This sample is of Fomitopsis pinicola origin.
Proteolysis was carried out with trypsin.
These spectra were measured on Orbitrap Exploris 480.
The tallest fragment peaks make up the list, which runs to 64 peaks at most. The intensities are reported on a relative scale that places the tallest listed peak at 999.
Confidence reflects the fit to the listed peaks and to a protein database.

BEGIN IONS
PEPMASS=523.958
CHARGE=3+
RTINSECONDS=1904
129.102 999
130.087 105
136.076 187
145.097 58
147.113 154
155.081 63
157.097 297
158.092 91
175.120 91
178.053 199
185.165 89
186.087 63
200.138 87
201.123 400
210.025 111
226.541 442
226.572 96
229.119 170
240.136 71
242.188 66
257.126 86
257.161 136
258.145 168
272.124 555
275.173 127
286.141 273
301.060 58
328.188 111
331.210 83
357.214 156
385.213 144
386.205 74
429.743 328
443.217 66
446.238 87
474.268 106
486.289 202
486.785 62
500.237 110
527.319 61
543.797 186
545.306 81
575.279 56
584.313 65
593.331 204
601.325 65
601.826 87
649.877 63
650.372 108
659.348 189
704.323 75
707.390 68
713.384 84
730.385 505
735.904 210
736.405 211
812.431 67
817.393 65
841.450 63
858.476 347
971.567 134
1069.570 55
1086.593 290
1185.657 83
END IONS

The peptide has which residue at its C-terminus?
Lysine, written K.

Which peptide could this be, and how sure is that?
VGDIVDIKANAAQQK
Estimated probability: 99%
Lower-ranked matches: none found

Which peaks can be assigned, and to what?
147.113	y_1+ +K
275.173	y_2+ +Q
474.268	y_4+ +AQ
545.306	y_5+ +A
659.348	y_6+ +N
730.385	y_7+ +A
858.476	y_8+ +K
429.743	y_8++
971.567	y_9+ +I
486.289	y_9++
1086.593	y_10+ +D
543.797	y_10++
1185.657	y_11+ +V
593.331	y_11++
649.877	y_12++ +I
707.390	y_13++ +D
735.904	y_14++ +G
157.097	b_2+ +VG
272.124	b_3+ +D
385.213	b_4+ +I
130.087	y_1-NH3+
257.161	y_2-H2O+
258.145	y_2-NH3+
386.205	y_3-NH3+
841.450	y_8-NH3+
1069.570	y_10-NH3+
129.102	a_2+
357.214	a_4+
158.092	int. AN-CO
186.087	int. AN
200.138	int. KA
201.123	int. DI-CO
229.119	int. DI
257.126	int. QQ
286.141	int. GDI
328.188	int. DIV
443.217	int. DIVD
736.405	y_14++ M+1
Probable second peptide in the scan: IKPANVELEEDGVR, 3+, precursor 523.61. Ions: y_1+ 175.120, b_2+ 242.188, y_3+ 331.210, y_4+ 446.238, y_5+ 575.279, y_6+ 704.323